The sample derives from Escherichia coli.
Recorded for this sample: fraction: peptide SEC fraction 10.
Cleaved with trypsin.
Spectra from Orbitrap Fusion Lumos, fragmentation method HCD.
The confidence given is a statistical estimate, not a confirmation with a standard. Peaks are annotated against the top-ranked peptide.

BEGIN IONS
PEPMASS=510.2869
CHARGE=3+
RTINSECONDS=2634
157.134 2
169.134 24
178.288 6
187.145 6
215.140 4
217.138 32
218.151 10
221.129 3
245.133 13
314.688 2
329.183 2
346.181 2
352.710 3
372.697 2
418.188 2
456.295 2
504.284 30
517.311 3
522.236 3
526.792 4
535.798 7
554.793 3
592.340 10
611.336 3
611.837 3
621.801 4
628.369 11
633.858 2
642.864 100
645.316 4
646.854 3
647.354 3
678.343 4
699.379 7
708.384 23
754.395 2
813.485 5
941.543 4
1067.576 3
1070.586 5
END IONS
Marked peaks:
internal TL-CO	187.15
internal TL	215.14
a2	217.14
y2	218.15
b2	245.13
y6++	314.69
y3-H2O	329.18
b3	346.18
precursor-H2O+++	504.28
y10-H2O++	526.79
y10++	535.80
y11++	592.34
y6	628.37
y12-H2O++	633.86
y12++	642.86
b12-H2O++	647.35
y13-H2O++	699.38
y13++	708.38
y8	813.49
y9	941.54
y10	1070.59
Putative peptide: LMTLEQGKPLAEAK
Estimated probability: 0.99
Modifications: none | Matched intensity: 78% | Bonds covered: 8 of 13 | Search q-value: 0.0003 | Source protein: Succinate-semialdehyde dehydrogenase [NADP(+)] GabD (gabD, P25526) | Position in protein: 93-106 | Organism: Escherichia coli | Precursor neutral mass: 1527.839 Da | Residues the ladder does not order: G7-K8, P9-E12, A13-K14